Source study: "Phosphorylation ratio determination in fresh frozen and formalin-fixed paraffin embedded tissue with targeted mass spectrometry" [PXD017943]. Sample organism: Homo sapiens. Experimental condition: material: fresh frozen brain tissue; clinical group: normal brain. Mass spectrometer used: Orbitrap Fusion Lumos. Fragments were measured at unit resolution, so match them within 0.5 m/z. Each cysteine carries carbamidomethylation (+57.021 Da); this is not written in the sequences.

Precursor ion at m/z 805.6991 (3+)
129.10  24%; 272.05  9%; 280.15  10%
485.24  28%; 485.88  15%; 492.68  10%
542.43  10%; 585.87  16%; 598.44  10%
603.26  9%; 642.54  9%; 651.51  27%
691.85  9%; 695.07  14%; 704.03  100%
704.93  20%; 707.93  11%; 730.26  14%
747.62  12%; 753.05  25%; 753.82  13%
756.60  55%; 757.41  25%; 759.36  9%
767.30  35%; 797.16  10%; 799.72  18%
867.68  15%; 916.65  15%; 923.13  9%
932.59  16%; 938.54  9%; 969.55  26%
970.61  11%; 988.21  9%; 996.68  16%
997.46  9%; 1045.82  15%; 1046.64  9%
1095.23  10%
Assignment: unknown